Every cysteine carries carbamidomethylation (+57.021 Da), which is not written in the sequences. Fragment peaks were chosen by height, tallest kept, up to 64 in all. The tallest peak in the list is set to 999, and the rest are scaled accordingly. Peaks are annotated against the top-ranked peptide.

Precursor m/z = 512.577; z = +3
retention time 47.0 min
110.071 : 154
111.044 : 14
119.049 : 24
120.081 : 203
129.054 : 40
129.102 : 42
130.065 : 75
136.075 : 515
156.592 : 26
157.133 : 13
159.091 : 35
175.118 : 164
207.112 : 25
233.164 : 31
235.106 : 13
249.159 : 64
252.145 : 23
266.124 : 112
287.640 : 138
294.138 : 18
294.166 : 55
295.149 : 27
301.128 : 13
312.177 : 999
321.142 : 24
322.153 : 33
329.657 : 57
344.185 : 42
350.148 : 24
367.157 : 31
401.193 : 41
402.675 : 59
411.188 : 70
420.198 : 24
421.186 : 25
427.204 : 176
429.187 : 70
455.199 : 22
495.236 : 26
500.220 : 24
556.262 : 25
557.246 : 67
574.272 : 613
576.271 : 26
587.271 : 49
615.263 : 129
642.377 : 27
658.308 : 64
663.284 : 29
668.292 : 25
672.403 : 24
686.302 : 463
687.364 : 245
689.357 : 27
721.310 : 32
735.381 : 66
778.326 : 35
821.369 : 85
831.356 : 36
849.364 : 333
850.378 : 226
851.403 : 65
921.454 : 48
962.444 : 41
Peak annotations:
ion	m/z
y1 +R	175.118
y2 +H	312.177
y2 2+	156.592
y3 +D	427.204
y4 +F	574.272
y4 2+	287.640
y5 2+ +I	344.185
y7 +AY	921.454
b3 +AGH	266.124
b4 +Y	429.187
b5 +W	615.263
b6 +A	686.302
b7 +Y	849.364
b8 +I	962.444
y2-H2O	294.166
y2-NH3	295.149
y4-H2O	556.262
y4-NH3	557.246
b6-H2O	668.292
b7-H2O	831.356
a4	401.193
a5	587.271
a6	658.308
a7	821.369
AY-CO internal	207.112
AY internal	235.106
HY internal	301.128
YW-CO internal	322.153
YW internal	350.148
YWA internal	421.186
imm(H)	110.071
imm(F)	120.081
imm(Y)	136.075
imm(W)	159.091
Top hit: AGHYWAYIFDHR (firm)
Elemental formula: C74H94N20O17
Calculated monoisotopic mass: 1534.7106 Da
Explained intensity: 77%
Backbone bonds with an ion: 9 of 11
Protein match: Ubiquitin carboxyl-terminal hydrolase 25 (USP25, Q9UHP3)
Position in protein: 605-616
Protein's organism: Homo sapiens
Order not shown by the fragments: A1-H3

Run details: Species sampled: Homo sapiens. MS/MS fragmentation: HCD.